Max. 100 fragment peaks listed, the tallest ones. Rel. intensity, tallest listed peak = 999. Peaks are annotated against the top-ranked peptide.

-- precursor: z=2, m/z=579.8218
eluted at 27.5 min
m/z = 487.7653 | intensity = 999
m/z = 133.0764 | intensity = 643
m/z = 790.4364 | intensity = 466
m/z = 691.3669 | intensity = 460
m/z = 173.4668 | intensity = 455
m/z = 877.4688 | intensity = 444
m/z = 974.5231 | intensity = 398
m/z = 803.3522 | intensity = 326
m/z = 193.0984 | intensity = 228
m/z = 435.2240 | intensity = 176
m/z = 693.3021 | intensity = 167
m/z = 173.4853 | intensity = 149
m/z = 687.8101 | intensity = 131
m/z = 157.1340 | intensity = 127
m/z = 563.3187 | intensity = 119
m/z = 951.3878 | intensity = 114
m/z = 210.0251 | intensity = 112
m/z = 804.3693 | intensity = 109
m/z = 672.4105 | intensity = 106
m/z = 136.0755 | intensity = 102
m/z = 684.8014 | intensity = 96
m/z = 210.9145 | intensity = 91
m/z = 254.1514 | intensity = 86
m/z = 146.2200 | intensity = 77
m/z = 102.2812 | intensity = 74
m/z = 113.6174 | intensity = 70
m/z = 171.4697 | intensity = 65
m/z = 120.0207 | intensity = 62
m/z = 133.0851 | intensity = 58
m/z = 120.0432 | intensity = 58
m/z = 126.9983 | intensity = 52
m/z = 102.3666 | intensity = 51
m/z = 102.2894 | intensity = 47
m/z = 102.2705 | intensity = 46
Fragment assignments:
a2: 157.1340
y9^2: 487.7653
y6: 691.3669
y7: 790.4364
y8: 877.4688
y9: 974.5231
Match: ALPSVTSEQVK, probability 0.90
Elemental formula: C50H87N13O18
Calculated mass: 1157.6292 Da
Precursor error: -0.1 ppm
Explained intensity: 43%
Bond coverage: 4 of 10
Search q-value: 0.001

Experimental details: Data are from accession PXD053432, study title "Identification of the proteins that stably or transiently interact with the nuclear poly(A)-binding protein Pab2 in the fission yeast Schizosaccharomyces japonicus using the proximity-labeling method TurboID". The sample was taken from Schizosaccharomyces japonicus. Conditions of this sample: material: vegetative cells; genotype: parental strain (untagged); treatment: no bait (parental control); extract: streptavidin enrichment of biotinylated proteins. Peptides were generated by digestion with trypsin. Fragmentation was carried out by HCD, with Orbitrap Fusion as the instrument.